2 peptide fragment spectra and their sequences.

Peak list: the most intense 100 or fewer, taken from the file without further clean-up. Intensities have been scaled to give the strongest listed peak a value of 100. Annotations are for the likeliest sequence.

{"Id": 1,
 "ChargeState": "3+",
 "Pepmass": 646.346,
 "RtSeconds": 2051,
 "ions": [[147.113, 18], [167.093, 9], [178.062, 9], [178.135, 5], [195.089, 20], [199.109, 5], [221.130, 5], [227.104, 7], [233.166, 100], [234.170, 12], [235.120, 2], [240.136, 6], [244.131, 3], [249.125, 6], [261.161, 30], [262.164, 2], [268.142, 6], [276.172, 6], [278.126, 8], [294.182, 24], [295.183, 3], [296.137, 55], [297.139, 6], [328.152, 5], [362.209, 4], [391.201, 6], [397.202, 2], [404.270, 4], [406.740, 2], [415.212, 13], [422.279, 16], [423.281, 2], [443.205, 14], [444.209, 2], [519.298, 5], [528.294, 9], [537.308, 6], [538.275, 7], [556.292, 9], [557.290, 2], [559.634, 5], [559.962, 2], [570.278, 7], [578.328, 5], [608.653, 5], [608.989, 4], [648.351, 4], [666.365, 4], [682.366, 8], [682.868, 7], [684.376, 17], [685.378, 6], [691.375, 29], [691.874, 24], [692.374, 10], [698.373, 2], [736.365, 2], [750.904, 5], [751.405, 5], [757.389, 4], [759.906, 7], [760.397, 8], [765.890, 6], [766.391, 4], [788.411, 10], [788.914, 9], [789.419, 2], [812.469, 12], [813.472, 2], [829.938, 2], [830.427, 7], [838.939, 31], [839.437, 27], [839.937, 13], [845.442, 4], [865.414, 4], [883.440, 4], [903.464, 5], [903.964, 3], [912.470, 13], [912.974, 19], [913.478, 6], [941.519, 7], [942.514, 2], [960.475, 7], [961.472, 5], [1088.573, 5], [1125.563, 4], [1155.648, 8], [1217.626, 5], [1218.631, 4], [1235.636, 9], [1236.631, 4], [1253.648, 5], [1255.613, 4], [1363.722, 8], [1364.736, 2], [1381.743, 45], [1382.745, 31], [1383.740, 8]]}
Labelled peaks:
147.113: y(1)
167.093: int. GH-CO
195.089: int. GH
199.109: int. PE-CO
221.130: int. FT-CO
227.104: int. PE
233.166: a(2)
234.170: a(2) 13C
235.120: int. HP
244.131: int. DK
249.125: int. FT
261.161: b(2)
262.164: b(2) 13C
276.172: y(2)-H2O
278.126: int. TGH-H2O
294.182: y(2)
295.183: y(2) 13C
296.137: int. TGH
297.139: int. TGH 13C
328.152: int. PET
362.209: b(3)
391.201: int. KFD
404.270: y(3)-H2O
406.740: y(6)++
422.279: y(3)
423.281: y(3) 13C
443.205: int. FTGH
444.209: int. FTGH 13C
519.298: y(4)-H2O
528.294: a(5)
537.308: y(4)
538.275: b(5)-H2O
556.292: b(5)
557.290: b(5) 13C
570.278: int. PETLE
578.328: y(9)++
608.653: y(15)+++
608.989: y(15)+++ 13C
666.365: y(5)-H2O
682.366: y(11)-H2O++
682.868: y(11)-H2O++ 13C
684.376: y(5)
685.378: y(5) 13C
691.375: y(11)++
691.874: y(11)++ 13C
692.374: y(11)++ 13C2
698.373: int. PETLEK
750.904: y(12)-H2O++
751.405: y(12)-H2O++ 13C
759.906: y(12)++
788.411: y(13)++
788.914: y(13)++ 13C
789.419: y(13)++ 13C2
812.469: y(6)
813.472: y(6) 13C
829.938: y(14)-H2O++
830.427: y(14)-NH3++
838.939: y(14)++
839.437: y(14)++ 13C
839.937: y(14)++ 13C2
883.440: b(8)
903.464: y(15)-H2O++
903.964: y(15)-H2O++ 13C
912.470: y(15)++
912.974: y(15)++ 13C
913.478: y(15)++ 13C2
941.519: y(7)
942.514: y(7) 13C
1125.563: b(10)
1155.648: y(9)
1235.636: b(11)-H2O
1236.631: b(11)-H2O 13C
1253.648: b(11)
1363.722: y(11)-H2O
1364.736: y(11)-H2O 13C
1381.743: y(11)
1382.745: y(11) 13C
1383.740: y(11) 13C2
Ranked matches:
1) LFTGHPETLEKFDKFK (prob. 99%)
Formula: C92H137N21O25
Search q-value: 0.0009

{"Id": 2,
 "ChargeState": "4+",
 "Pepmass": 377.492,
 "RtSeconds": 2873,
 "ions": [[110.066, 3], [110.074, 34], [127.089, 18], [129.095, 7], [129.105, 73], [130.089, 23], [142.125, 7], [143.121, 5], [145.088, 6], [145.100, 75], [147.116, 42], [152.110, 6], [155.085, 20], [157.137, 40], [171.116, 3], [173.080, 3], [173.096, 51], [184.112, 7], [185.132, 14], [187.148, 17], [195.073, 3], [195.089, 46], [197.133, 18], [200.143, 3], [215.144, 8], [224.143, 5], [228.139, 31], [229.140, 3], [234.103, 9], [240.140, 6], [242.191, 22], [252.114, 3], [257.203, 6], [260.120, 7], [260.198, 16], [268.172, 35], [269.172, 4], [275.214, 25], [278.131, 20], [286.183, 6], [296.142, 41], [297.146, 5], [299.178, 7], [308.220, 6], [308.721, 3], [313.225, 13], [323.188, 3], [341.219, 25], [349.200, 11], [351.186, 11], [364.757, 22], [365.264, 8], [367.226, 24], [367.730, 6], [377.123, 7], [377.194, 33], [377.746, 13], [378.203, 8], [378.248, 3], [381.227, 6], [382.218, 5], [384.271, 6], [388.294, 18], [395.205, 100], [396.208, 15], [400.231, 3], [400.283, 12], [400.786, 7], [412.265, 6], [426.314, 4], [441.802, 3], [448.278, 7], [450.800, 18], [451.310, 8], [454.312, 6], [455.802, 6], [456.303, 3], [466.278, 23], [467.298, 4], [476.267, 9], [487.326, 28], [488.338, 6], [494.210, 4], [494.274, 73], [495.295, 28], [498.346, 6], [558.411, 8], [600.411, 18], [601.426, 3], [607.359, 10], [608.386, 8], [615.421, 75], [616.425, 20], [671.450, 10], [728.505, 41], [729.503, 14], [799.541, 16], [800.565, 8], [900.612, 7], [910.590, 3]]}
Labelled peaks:
110.074: imm(H)
130.089: y(1)-NH3
147.116: y(1)
195.089: b(2)
341.219: int. LGGI
364.757: y(7)++
388.294: y(3)
395.205: b(4)
396.208: b(4) 13C
450.800: y(9)++
466.278: b(10)-H2O++
476.267: b(5)-H2O
494.274: b(5)
607.359: b(6)
615.421: y(6)
616.425: y(6) 13C
728.505: y(7)
729.503: y(7) 13C
799.541: y(8)
Ranked matches:
1) HGTVVLTALGGILKK (prob. 99%)
Formula: C69H123N19O18
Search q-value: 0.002

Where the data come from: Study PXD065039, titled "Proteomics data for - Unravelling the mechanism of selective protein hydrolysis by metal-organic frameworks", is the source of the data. Sample: Bos taurus. Sample conditions: material: purified myoglobin; treatment: UiO-66 hydrolysis. The digesting enzyme was trypsin. Recorded on Q Exactive HF.